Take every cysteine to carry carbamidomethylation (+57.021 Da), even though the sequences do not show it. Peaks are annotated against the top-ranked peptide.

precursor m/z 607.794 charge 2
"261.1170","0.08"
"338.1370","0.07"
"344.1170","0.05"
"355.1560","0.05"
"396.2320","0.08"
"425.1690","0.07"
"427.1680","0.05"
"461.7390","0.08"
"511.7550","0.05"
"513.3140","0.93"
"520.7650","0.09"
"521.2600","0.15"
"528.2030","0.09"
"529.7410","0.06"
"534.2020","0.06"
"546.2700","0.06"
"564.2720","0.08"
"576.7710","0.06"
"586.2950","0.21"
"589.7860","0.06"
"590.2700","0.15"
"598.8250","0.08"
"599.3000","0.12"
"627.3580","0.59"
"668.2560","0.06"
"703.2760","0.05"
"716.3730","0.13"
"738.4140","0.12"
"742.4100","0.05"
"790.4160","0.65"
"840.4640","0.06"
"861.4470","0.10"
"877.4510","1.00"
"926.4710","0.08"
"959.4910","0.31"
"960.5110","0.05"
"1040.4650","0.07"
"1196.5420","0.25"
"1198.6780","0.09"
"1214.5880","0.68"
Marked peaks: 513.3140 [y4], 627.3580 [y5 +N], 790.4160 [y6 +Y], 877.4510 [y7 +S], 520.7650 [y8++ +Y], 564.2720 [y9++ +S], 338.1370 [b3 +SSY], 425.1690 [b4 +S], 1040.4650 [b9], 511.7550 [y8-H2O++]
Best hit: SSYSYNPQIR
How sure: near certain
Formula: C53H79N15O18; Share of listed intensity explained: 51%; Bonds covered: 7 of 9; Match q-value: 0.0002; Measured neutral mass: 1213.573 Da

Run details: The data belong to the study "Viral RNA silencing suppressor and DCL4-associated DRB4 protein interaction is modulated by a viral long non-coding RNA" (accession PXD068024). The specimen is from Nicotiana benthamiana. Conditions of this sample: material: leaf; treatment: TurboID-EYFP-p14 (bait); extract: streptavidin enrichment of biotinylated proteins; dose: 200 µM biotin; time: 40 h post-infiltration plus 6 h biotin; method: timsTOF Pro 2, DDA. Peptides were produced with trypsin as the protease.